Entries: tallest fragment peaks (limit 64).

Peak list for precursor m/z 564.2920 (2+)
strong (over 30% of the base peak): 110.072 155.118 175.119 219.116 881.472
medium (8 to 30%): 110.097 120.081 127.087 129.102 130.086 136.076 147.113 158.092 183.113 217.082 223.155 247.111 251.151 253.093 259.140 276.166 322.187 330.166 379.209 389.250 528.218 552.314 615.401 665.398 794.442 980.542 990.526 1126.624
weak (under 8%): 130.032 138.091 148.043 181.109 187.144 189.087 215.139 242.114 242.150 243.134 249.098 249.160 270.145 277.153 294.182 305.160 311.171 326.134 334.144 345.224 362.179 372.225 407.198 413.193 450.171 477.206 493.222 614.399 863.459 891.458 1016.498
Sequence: M[Oxidation]VSEIYLTR, very strong, 99%
Mods: oxidation on M1 | Molecular formula: C49H82N12O16S | Theoretical neutral mass: 1126.5692 Da | Precursor mass error: +0.2 ppm | Matched intensity: 51% | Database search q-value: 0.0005 | Observed mass: 1126.569 Da | Order not shown by the fragments: none
Fragment ions:
175.119: y(1)
276.166: y(2)
389.250: y(3)
552.314: y(4)
665.398: y(5)
794.442: y(6)
881.472: y(7)
980.542: y(8)
247.111: b(2)
334.144: b(3)
158.092: y(1)-NH3
259.140: y(2)-NH3
372.225: y(3)-NH3
863.459: y(7)-H2O
183.113: b(2)-CH4SO
270.145: b(3)-CH4SO
219.116: a(2)
187.144: LT-CO internal
189.087: SE-CO internal
215.139: LT internal
217.082: SE internal
243.134: EI internal
249.160: IY-CO internal
277.153: IY internal
330.166: SEI internal
136.076: imm. Y

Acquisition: Species in the dataset: Spodoptera frugiperda and Trichoplusia ni. Sample conditions: strain: Sf21; material: cells; extract: tryptic peptides, high pH reversed-phase prefractionated; method: MaxQuant Andromeda peak list, HCD FTMS. Protease: trypsin. These are deconvoluted peaks, so an ion of higher charge, the precursor included, can appear at its 1+ m/z.